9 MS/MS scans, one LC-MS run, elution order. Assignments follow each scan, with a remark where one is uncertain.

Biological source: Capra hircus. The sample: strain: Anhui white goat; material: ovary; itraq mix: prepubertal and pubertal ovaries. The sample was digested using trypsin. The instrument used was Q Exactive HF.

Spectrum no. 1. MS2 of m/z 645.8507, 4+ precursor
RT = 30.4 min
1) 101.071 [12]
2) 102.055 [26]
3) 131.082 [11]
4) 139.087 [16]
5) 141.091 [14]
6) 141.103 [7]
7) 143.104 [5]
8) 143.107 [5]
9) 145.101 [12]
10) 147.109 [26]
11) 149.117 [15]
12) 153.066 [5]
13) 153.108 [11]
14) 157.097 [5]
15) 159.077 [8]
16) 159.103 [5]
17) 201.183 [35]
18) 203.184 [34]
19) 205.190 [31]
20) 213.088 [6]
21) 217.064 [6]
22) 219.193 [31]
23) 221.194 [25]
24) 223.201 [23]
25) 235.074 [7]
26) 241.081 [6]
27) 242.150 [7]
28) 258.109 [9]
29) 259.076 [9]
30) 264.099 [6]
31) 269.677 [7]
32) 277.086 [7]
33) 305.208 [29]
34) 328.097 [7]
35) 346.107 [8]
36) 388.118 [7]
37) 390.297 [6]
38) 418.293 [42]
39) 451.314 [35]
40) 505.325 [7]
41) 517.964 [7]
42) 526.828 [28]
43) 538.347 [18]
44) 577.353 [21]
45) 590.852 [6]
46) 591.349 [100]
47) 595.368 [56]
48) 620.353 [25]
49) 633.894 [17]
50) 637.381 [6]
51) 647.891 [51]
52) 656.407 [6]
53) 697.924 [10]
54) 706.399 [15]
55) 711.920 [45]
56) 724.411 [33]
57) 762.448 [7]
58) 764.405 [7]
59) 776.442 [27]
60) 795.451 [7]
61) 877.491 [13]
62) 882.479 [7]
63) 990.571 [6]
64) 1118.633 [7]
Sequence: [iTRAQ8plex]-ISDK[iTRAQ8plex]ELQEM[Oxidation]SAEGSK[iTRAQ8plex]
Est. probability: 99%
Intensity explained: 61%; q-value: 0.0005
Labelled peaks:
1) 101.071 [12] Q immonium
2) 102.055 [26] E immonium
3) 131.082 [11] internal SA-CO
4) 139.087 [16] none
5) 141.091 [14] none
6) 141.103 [7] none
7) 143.104 [5] none
8) 143.107 [5] none
9) 145.101 [12] none
10) 147.109 [26] none
11) 149.117 [15] none
12) 153.066 [5] none
13) 153.108 [11] none
14) 157.097 [5] none
15) 159.077 [8] internal SA
16) 159.103 [5] none
17) 201.183 [35] none
18) 203.184 [34] none
19) 205.190 [31] none
20) 213.088 [6] none
21) 217.064 [6] internal M[Oxidation]S-H2O
22) 219.193 [31] none
23) 221.194 [25] none
24) 223.201 [23] none
25) 235.074 [7] internal M[Oxidation]S
26) 241.081 [6] none
27) 242.150 [7] internal LQ
28) 258.109 [9] internal QE
29) 259.076 [9] internal EM[Oxidation]-H2O
30) 264.099 [6] none
31) 269.677 [7] y2++
32) 277.086 [7] internal EM[Oxidation]
33) 305.208 [29] tag ion
34) 328.097 [7] none
35) 346.107 [8] none
36) 388.118 [7] none
37) 390.297 [6] a1
38) 418.293 [42] b1
39) 451.314 [35] y1
40) 505.325 [7] b2
41) 517.964 [7] none
42) 526.828 [28] b4++
43) 538.347 [18] y2
44) 577.353 [21] y3-H2O
45) 590.852 [6] none
46) 591.349 [100] b5++
47) 595.368 [56] y3
48) 620.353 [25] b3
49) 633.894 [17] none
50) 637.381 [6] none
51) 647.891 [51] b6++
52) 656.407 [6] none
53) 697.924 [10] none
54) 706.399 [15] y4-H2O
55) 711.920 [45] b7++
56) 724.411 [33] y4
57) 762.448 [7] none
58) 764.405 [7] internal SDK[iTRAQ8plex]E
59) 776.442 [27] b8++
60) 795.451 [7] y5
61) 877.491 [13] none
62) 882.479 [7] y6
63) 990.571 [6] none
64) 1118.633 [7] none

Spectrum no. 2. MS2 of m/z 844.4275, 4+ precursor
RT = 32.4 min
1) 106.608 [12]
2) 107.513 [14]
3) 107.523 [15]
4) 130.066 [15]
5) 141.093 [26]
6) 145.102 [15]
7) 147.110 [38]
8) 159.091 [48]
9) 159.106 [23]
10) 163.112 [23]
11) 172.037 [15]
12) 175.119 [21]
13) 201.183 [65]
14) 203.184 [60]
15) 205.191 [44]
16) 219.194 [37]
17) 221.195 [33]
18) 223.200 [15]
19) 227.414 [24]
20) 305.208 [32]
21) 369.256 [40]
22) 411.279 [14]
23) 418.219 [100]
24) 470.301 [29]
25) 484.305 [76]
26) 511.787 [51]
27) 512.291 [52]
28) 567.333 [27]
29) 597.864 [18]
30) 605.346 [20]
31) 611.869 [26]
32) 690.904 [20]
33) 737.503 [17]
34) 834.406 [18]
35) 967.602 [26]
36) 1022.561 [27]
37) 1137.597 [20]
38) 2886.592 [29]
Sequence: [iTRAQ8plex]-K[iTRAQ8plex]TEPSAWGQDTGDANAN[Deamidated]GK[iTRAQ8plex]DWGR
Est. probability: 85%
Intensity explained: 43%
Labelled peaks:
1) 106.608 [12] none
2) 107.513 [14] none
3) 107.523 [15] none
4) 130.066 [15] none
5) 141.093 [26] none
6) 145.102 [15] none
7) 147.110 [38] none
8) 159.091 [48] W immonium
9) 159.106 [23] none
10) 163.112 [23] none
11) 172.037 [15] none
12) 175.119 [21] y1
13) 201.183 [65] none
14) 203.184 [60] none
15) 205.191 [44] none
16) 219.194 [37] none
17) 221.195 [33] none
18) 223.200 [15] none
19) 227.414 [24] none
20) 305.208 [32] none
21) 369.256 [40] b1++
22) 411.279 [14] none
23) 418.219 [100] y3
24) 470.301 [29] none
25) 484.305 [76] b3++
26) 511.787 [51] y6++
27) 512.291 [52] y6++ M+1
28) 567.333 [27] none
29) 597.864 [18] none
30) 605.346 [20] none
31) 611.869 [26] b6++
32) 690.904 [20] none
33) 737.503 [17] b1
34) 834.406 [18] none
35) 967.602 [26] b3
36) 1022.561 [27] y6
37) 1137.597 [20] y7
38) 2886.592 [29] none

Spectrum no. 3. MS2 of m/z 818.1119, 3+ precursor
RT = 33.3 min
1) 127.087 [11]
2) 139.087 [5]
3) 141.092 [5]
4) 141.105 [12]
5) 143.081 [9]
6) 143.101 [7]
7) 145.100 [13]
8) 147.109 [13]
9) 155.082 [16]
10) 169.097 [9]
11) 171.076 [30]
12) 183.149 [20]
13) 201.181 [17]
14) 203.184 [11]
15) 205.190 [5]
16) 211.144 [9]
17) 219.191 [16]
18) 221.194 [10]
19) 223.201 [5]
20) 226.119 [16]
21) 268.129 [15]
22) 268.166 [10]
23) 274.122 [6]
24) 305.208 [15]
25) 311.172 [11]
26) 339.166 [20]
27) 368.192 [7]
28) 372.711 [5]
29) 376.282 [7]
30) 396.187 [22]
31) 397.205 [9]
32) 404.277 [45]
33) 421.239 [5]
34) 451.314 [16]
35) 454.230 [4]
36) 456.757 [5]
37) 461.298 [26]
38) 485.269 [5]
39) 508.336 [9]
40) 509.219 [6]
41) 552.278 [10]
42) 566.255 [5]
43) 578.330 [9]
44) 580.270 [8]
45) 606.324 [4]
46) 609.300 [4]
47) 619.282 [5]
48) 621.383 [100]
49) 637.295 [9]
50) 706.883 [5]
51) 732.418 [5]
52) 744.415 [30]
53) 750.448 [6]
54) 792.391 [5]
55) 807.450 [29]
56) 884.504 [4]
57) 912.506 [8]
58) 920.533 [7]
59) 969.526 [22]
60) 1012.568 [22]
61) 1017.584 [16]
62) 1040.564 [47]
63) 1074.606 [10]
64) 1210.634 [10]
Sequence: [iTRAQ8plex]-VGP[Oxidation]P[Oxidation]GPAGAP[Oxidation]GPAGPLGEP[Oxidation]GK[iTRAQ8plex]
Est. probability: 70%
Labelled peaks:
1) 127.087 [11] internal GP-CO
2) 139.087 [5] none
3) 141.092 [5] none
4) 141.105 [12] none
5) 143.081 [9] internal GP[Oxidation]-CO
6) 143.101 [7] none
7) 145.100 [13] none
8) 147.109 [13] none
9) 155.082 [16] internal GP
10) 169.097 [9] internal PA
11) 171.076 [30] internal GP[Oxidation]
12) 183.149 [20] internal PL-CO
13) 201.181 [17] none
14) 203.184 [11] none
15) 205.190 [5] none
16) 211.144 [9] internal PL
17) 219.191 [16] none
18) 221.194 [10] none
19) 223.201 [5] none
20) 226.119 [16] internal GPA
21) 268.129 [15] internal P[Oxidation]GP
22) 268.166 [10] internal GPL
23) 274.122 [6] none
24) 305.208 [15] tag ion
25) 311.172 [11] none
26) 339.166 [20] internal P[Oxidation]GPA
27) 368.192 [7] none
28) 372.711 [5] none
29) 376.282 [7] a1
30) 396.187 [22] internal P[Oxidation]GPAG
31) 397.205 [9] internal PLGE
32) 404.277 [45] b1
33) 421.239 [5] none
34) 451.314 [16] y1
35) 454.230 [4] none
36) 456.757 [5] none
37) 461.298 [26] b2
38) 485.269 [5] none
39) 508.336 [9] y2
40) 509.219 [6] none
41) 552.278 [10] none
42) 566.255 [5] none
43) 578.330 [9] none
44) 580.270 [8] none
45) 606.324 [4] none
46) 609.300 [4] none
47) 619.282 [5] none
48) 621.383 [100] y3
49) 637.295 [9] none
50) 706.883 [5] y12++
51) 732.418 [5] y4-H2O
52) 744.415 [30] b5
53) 750.448 [6] none
54) 792.391 [5] none
55) 807.450 [29] y5
56) 884.504 [4] a7
57) 912.506 [8] b7
58) 920.533 [7] y6
59) 969.526 [22] b8
60) 1012.568 [22] a9
61) 1017.584 [16] y7
62) 1040.564 [47] b9
63) 1074.606 [10] y8
64) 1210.634 [10] b11

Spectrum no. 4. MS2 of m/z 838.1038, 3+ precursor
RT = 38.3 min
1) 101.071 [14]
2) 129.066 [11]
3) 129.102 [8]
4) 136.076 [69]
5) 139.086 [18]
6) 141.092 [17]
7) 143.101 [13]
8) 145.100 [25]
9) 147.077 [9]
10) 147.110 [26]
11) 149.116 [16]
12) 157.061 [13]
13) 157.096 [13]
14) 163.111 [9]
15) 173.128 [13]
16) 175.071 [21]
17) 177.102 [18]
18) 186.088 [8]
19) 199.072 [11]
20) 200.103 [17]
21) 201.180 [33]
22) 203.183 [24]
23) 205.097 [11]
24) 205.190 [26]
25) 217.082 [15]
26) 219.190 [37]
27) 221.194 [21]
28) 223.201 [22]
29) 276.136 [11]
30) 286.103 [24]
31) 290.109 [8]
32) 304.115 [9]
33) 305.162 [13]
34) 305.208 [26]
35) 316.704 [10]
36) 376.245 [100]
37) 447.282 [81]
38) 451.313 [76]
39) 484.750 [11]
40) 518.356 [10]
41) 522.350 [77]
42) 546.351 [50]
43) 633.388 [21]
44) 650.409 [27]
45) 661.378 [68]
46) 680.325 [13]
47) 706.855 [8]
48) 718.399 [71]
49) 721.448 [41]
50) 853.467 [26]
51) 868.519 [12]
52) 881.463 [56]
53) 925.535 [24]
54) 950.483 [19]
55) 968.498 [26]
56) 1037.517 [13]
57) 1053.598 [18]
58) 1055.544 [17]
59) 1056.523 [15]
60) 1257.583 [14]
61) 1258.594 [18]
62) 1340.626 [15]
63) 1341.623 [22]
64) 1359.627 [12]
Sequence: [iTRAQ8plex]-AAVN[Deamidated]GYSSSDTVGAGFAQAK[iTRAQ8plex] selected as M+2
Est. probability: 90%
Intensity explained: 73%
Labelled peaks:
1) 101.071 [14] Q immonium
2) 129.066 [11] internal GA
3) 129.102 [8] internal VG-CO
4) 136.076 [69] Y immonium
5) 139.086 [18] none
6) 141.092 [17] none
7) 143.101 [13] none
8) 145.100 [25] none
9) 147.077 [9] internal SS-CO
10) 147.110 [26] none
11) 149.116 [16] none
12) 157.061 [13] internal SS-H2O
13) 157.096 [13] internal VG
14) 163.111 [9] none
15) 173.128 [13] none
16) 175.071 [21] internal SS
17) 177.102 [18] internal GF-CO
18) 186.088 [8] internal GAG
19) 199.072 [11] internal DT-H2O
20) 200.103 [17] internal AQ
21) 201.180 [33] none
22) 203.183 [24] none
23) 205.097 [11] internal GF
24) 205.190 [26] none
25) 217.082 [15] internal DT
26) 219.190 [37] none
27) 221.194 [21] none
28) 223.201 [22] none
29) 276.136 [11] none
30) 286.103 [24] none
31) 290.109 [8] none
32) 304.115 [9] none
33) 305.162 [13] none
34) 305.208 [26] tag ion
35) 316.704 [10] none
36) 376.245 [100] b1
37) 447.282 [81] b2
38) 451.313 [76] y1
39) 484.750 [11] none
40) 518.356 [10] a3
41) 522.350 [77] y2
42) 546.351 [50] b3
43) 633.388 [21] y3-NH3
44) 650.409 [27] y3
45) 661.378 [68] b4
46) 680.325 [13] none
47) 706.855 [8] none
48) 718.399 [71] b5
49) 721.448 [41] y4
50) 853.467 [26] a6
51) 868.519 [12] y5
52) 881.463 [56] b6
53) 925.535 [24] y6
54) 950.483 [19] b7-H2O
55) 968.498 [26] b7
56) 1037.517 [13] b8-H2O
57) 1053.598 [18] y8
58) 1055.544 [17] b8
59) 1056.523 [15] none
60) 1257.583 [14] b10
61) 1258.594 [18] b10 M+1
62) 1340.626 [15] b11-H2O
63) 1341.623 [22] b11-NH3
64) 1359.627 [12] none

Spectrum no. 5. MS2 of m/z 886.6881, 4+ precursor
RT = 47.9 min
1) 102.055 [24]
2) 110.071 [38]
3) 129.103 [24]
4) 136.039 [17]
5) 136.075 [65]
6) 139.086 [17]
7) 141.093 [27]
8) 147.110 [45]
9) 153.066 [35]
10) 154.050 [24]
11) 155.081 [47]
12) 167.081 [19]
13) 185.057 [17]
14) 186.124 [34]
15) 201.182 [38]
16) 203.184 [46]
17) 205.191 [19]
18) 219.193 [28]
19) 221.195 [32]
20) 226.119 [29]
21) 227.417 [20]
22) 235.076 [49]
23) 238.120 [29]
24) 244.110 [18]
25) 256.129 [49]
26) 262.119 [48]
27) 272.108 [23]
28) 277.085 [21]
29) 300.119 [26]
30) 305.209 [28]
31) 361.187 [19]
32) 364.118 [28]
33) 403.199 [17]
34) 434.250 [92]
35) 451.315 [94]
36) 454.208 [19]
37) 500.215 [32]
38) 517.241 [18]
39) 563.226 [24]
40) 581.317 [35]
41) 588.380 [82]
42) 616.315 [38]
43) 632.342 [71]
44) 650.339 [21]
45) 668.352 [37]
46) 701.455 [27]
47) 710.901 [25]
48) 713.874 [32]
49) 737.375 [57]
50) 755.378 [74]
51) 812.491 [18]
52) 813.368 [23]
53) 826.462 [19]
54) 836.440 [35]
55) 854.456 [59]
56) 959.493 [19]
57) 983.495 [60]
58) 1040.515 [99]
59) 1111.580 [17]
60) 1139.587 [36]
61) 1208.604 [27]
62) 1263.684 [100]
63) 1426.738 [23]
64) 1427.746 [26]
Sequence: [iTRAQ8plex]-EFSSVEGVSMEP[Oxidation]GTFNVYPC[Propionamide]YQLHK[iTRAQ8plex]
Est. probability: 70%
Could also be: [iTRAQ8plex]-EFSSVEGVSM[Oxidation]EPGTFNVYPC[Propionamide]YQLHK[iTRAQ8plex] [5%]
Too few site-determining ions to place the modification firmly.
Labelled peaks under the best match:
1) 102.055 [24] E immonium
2) 110.071 [38] H immonium
3) 129.103 [24] none
4) 136.039 [17] none
5) 136.075 [65] Y immonium
6) 139.086 [17] none
7) 141.093 [27] none
8) 147.110 [45] none
9) 153.066 [35] none
10) 154.050 [24] none
11) 155.081 [47] none
12) 167.081 [19] none
13) 185.057 [17] none
14) 186.124 [34] none
15) 201.182 [38] none
16) 203.184 [46] none
17) 205.191 [19] none
18) 219.193 [28] none
19) 221.195 [32] none
20) 226.119 [29] none
21) 227.417 [20] none
22) 235.076 [49] none
23) 238.120 [29] none
24) 244.110 [18] none
25) 256.129 [49] none
26) 262.119 [48] internal FN
27) 272.108 [23] none
28) 277.085 [21] none
29) 300.119 [26] internal EP[Oxidation]G
30) 305.209 [28] tag ion
31) 361.187 [19] internal FNV
32) 364.118 [28] none
33) 403.199 [17] none
34) 434.250 [92] b1
35) 451.315 [94] y1
36) 454.208 [19] none
37) 500.215 [32] none
38) 517.241 [18] none
39) 563.226 [24] internal PC[Propionamide]YQ
40) 581.317 [35] b2
41) 588.380 [82] y2
42) 616.315 [38] none
43) 632.342 [71] y7++
44) 650.339 [21] b3-H2O
45) 668.352 [37] b3
46) 701.455 [27] y3
47) 710.901 [25] none
48) 713.874 [32] y8++
49) 737.375 [57] b4-H2O
50) 755.378 [74] b4
51) 812.491 [18] y4-NH3
52) 813.368 [23] internal PC[Propionamide]YQLH
53) 826.462 [19] a5
54) 836.440 [35] b5-H2O
55) 854.456 [59] b5
56) 959.493 [19] none
57) 983.495 [60] b6
58) 1040.515 [99] b7
59) 1111.580 [17] none
60) 1139.587 [36] b8
61) 1208.604 [27] b9-H2O
62) 1263.684 [100] y7
63) 1426.738 [23] y8
64) 1427.746 [26] y8 M+1

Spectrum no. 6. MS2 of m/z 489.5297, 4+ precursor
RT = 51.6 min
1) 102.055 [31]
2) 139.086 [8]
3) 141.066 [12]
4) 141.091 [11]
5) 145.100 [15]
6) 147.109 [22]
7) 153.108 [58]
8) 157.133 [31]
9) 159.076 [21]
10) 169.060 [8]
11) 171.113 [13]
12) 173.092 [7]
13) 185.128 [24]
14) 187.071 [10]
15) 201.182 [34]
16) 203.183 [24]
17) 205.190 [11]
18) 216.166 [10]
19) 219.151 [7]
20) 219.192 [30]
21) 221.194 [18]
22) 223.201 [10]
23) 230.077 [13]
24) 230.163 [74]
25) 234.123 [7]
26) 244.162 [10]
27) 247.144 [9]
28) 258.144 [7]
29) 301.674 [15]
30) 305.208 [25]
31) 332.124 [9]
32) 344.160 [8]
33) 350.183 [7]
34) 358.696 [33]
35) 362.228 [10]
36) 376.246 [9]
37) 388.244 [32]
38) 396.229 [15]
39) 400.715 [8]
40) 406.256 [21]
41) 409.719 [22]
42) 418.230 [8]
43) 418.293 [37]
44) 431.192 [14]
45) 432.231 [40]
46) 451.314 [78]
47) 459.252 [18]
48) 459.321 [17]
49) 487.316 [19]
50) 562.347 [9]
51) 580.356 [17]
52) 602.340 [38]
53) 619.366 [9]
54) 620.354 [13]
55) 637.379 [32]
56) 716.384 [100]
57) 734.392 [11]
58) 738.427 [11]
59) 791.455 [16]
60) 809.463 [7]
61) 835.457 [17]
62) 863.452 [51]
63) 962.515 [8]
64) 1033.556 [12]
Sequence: [iTRAQ8plex]-T[Dehydrated]VDNFVALATGEK[iTRAQ8plex]
Est. probability: 70%
Could also be: [iTRAQ8plex]-TVD[Dehydrated]NFVALATGEK[iTRAQ8plex] [15%]
Too few site-determining ions to place the modification firmly.
Labelled peaks under the best match:
1) 102.055 [31] E immonium
2) 139.086 [8] none
3) 141.066 [12] none
4) 141.091 [11] none
5) 145.100 [15] none
6) 147.109 [22] none
7) 153.108 [58] none
8) 157.133 [31] none
9) 159.076 [21] none
10) 169.060 [8] none
11) 171.113 [13] none
12) 173.092 [7] none
13) 185.128 [24] none
14) 187.071 [10] none
15) 201.182 [34] none
16) 203.183 [24] none
17) 205.190 [11] none
18) 216.166 [10] none
19) 219.151 [7] none
20) 219.192 [30] none
21) 221.194 [18] none
22) 223.201 [10] none
23) 230.077 [13] none
24) 230.163 [74] none
25) 234.123 [7] none
26) 244.162 [10] none
27) 247.144 [9] none
28) 258.144 [7] none
29) 301.674 [15] none
30) 305.208 [25] tag ion
31) 332.124 [9] none
32) 344.160 [8] none
33) 350.183 [7] none
34) 358.696 [33] none
35) 362.228 [10] none
36) 376.246 [9] none
37) 388.244 [32] b1
38) 396.229 [15] y5-H2O++
39) 400.715 [8] none
40) 406.256 [21] none
41) 409.719 [22] none
42) 418.230 [8] none
43) 418.293 [37] none
44) 431.192 [14] none
45) 432.231 [40] none
46) 451.314 [78] y1
47) 459.252 [18] none
48) 459.321 [17] a2
49) 487.316 [19] b2
50) 562.347 [9] y2-H2O
51) 580.356 [17] y2
52) 602.340 [38] b3
53) 619.366 [9] y3-H2O
54) 620.354 [13] y3-NH3
55) 637.379 [32] y3
56) 716.384 [100] b4
57) 734.392 [11] none
58) 738.427 [11] y4
59) 791.455 [16] y5-H2O
60) 809.463 [7] y5
61) 835.457 [17] a5
62) 863.452 [51] b5
63) 962.515 [8] b6
64) 1033.556 [12] b7

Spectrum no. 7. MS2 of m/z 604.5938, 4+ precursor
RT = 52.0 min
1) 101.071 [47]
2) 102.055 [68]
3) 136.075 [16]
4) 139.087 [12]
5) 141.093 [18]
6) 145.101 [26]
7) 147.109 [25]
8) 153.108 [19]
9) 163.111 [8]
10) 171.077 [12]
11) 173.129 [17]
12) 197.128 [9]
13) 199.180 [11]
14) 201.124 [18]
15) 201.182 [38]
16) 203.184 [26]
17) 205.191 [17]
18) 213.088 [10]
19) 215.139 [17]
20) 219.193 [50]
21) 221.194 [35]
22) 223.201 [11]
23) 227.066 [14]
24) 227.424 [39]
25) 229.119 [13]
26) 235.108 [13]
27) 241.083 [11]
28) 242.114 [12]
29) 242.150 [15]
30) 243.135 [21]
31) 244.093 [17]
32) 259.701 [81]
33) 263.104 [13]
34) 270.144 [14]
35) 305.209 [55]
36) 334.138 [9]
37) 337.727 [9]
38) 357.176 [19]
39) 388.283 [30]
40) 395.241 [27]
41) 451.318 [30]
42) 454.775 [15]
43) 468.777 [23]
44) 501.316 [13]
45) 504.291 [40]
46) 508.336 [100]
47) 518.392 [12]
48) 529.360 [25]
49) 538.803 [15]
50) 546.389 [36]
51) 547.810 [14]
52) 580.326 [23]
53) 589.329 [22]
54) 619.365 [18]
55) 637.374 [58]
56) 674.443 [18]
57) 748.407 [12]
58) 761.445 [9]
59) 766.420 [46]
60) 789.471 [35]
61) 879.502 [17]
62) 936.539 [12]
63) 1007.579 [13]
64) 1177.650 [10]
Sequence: K[iTRAQ8plex]LQDFASTVELLEEGK[iTRAQ8plex]
Est. probability: 95%
Intensity explained: 51%; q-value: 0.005
Labelled peaks:
1) 101.071 [47] Q immonium
2) 102.055 [68] E immonium
3) 136.075 [16] none
4) 139.087 [12] none
5) 141.093 [18] none
6) 145.101 [26] none
7) 147.109 [25] none
8) 153.108 [19] none
9) 163.111 [8] none
10) 171.077 [12] none
11) 173.129 [17] none
12) 197.128 [9] none
13) 199.180 [11] none
14) 201.124 [18] none
15) 201.182 [38] none
16) 203.184 [26] none
17) 205.191 [17] none
18) 213.088 [10] none
19) 215.139 [17] none
20) 219.193 [50] none
21) 221.194 [35] none
22) 223.201 [11] none
23) 227.066 [14] none
24) 227.424 [39] none
25) 229.119 [13] none
26) 235.108 [13] none
27) 241.083 [11] none
28) 242.114 [12] none
29) 242.150 [15] none
30) 243.135 [21] none
31) 244.093 [17] none
32) 259.701 [81] none
33) 263.104 [13] none
34) 270.144 [14] none
35) 305.209 [55] tag ion
36) 334.138 [9] internal DFA
37) 337.727 [9] b3++
38) 357.176 [19] internal LQD
39) 388.283 [30] none
40) 395.241 [27] b4++
41) 451.318 [30] y1
42) 454.775 [15] none
43) 468.777 [23] b5++
44) 501.316 [13] none
45) 504.291 [40] b6++
46) 508.336 [100] y2
47) 518.392 [12] a2
48) 529.360 [25] b2-NH3
49) 538.803 [15] b7-H2O++
50) 546.389 [36] b2
51) 547.810 [14] b7++
52) 580.326 [23] none
53) 589.329 [22] b8-H2O++
54) 619.365 [18] y3-H2O
55) 637.374 [58] y3
56) 674.443 [18] b3
57) 748.407 [12] y4-H2O
58) 761.445 [9] none
59) 766.420 [46] y4
60) 789.471 [35] b4
61) 879.502 [17] y5
62) 936.539 [12] b5
63) 1007.579 [13] b6
64) 1177.650 [10] b8-H2O

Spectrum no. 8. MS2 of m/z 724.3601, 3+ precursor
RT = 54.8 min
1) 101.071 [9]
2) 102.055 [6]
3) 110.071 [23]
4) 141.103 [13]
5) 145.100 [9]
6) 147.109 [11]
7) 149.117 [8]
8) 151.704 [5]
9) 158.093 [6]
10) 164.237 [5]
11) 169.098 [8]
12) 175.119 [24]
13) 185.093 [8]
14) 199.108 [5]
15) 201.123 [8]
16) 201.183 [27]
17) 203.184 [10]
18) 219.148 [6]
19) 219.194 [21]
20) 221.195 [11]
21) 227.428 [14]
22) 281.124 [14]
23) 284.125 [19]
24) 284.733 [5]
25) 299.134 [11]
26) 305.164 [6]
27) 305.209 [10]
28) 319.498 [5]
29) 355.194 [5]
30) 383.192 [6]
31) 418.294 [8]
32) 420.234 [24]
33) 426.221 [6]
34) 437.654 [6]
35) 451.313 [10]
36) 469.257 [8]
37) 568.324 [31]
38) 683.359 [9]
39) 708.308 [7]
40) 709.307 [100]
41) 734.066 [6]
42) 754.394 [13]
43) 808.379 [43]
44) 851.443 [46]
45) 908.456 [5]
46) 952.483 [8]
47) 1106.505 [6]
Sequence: unassigned

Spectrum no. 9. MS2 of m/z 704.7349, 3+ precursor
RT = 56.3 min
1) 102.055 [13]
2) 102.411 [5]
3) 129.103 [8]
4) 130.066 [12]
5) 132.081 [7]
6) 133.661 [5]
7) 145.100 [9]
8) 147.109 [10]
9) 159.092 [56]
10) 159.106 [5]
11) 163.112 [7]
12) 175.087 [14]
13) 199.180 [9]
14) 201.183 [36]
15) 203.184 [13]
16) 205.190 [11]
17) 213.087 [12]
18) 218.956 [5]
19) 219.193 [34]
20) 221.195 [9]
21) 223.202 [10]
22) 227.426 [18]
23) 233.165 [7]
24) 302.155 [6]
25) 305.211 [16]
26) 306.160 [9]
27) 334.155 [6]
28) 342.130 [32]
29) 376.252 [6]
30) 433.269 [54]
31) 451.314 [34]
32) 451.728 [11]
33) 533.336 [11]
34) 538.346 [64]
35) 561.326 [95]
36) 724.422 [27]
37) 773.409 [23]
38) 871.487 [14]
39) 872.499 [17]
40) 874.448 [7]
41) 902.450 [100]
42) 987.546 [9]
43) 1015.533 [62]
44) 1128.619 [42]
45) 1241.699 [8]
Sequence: [iTRAQ8plex]-QQPN[Deamidated]EILIFWSK[iTRAQ8plex]
Est. probability: 95%
Intensity explained: 71%; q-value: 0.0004
Labelled peaks:
1) 102.055 [13] E immonium
2) 102.411 [5] none
3) 129.103 [8] none
4) 130.066 [12] none
5) 132.081 [7] none
6) 133.661 [5] none
7) 145.100 [9] none
8) 147.109 [10] none
9) 159.092 [56] W immonium
10) 159.106 [5] none
11) 163.112 [7] none
12) 175.087 [14] none
13) 199.180 [9] none
14) 201.183 [36] none
15) 203.184 [13] none
16) 205.190 [11] none
17) 213.087 [12] internal PN[Deamidated]
18) 218.956 [5] none
19) 219.193 [34] none
20) 221.195 [9] none
21) 223.202 [10] none
22) 227.426 [18] none
23) 233.165 [7] none
24) 302.155 [6] none
25) 305.211 [16] tag ion
26) 306.160 [9] internal FW-CO
27) 334.155 [6] internal FW
28) 342.130 [32] internal PN[Deamidated]E
29) 376.252 [6] none
30) 433.269 [54] b1
31) 451.314 [34] y1
32) 451.728 [11] none
33) 533.336 [11] a2
34) 538.346 [64] y2
35) 561.326 [95] b2
36) 724.422 [27] y3
37) 773.409 [23] b4
38) 871.487 [14] y4
39) 872.499 [17] none
40) 874.448 [7] a5
41) 902.450 [100] b5
42) 987.546 [9] none
43) 1015.533 [62] b6
44) 1128.619 [42] b7
45) 1241.699 [8] b8